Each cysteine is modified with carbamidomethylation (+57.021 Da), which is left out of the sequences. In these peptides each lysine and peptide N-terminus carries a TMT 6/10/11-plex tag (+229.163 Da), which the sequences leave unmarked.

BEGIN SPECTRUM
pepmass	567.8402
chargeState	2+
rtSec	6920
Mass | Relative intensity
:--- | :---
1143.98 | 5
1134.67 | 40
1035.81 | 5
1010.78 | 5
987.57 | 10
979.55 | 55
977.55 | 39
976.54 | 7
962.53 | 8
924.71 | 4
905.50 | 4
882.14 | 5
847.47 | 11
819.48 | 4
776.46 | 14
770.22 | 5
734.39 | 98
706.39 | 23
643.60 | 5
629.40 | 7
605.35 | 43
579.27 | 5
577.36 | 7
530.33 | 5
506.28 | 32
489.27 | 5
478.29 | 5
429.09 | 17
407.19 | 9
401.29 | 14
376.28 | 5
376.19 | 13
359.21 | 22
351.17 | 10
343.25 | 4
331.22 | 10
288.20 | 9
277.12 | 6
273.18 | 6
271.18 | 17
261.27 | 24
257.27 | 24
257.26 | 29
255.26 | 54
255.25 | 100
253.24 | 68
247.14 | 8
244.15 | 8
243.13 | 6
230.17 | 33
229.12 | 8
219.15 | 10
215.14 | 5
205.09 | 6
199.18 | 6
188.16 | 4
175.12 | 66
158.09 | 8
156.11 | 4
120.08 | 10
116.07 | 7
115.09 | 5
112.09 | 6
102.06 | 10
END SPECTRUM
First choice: EFVEIIR, high, 99%
Modifications: only the fixed ones
Molecular formula: C50[13C]4H88N11[15N]O14
Error: +1.0 ppm
Bonds covered: 6 of 6
Precursor neutral mass: 1133.666 Da
Residues the ladder does not order: none
What each peak is:
imm. E	102.06
imm. R-17	112.09
imm. F	120.08
y1-17	158.09
y1	175.12
tag ion	230.17
y2-17	271.18
y2	288.20
a1	331.22
b1	359.21
int(FVE)	376.19
y3	401.29
a2	478.29
int(FVEI)	489.27
b2	506.28
y4	530.33
a3	577.36
b3	605.35
y5	629.40
a4	706.39
b4	734.39
y6	776.46
a5	819.48
b5	847.47
precursor	1134.67

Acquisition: The specimen is from Cyprinodon variegatus. Sample conditions: run type: fraction series; material: liver; sex: male; TMT mix: 5 ethinyl estradiol 100 ng/L pools and 5 solvent control (DMSO) pools; time: 7 days exposure. Protein cleavage by trypsin. Analysis was carried out on LTQ Orbitrap Elite.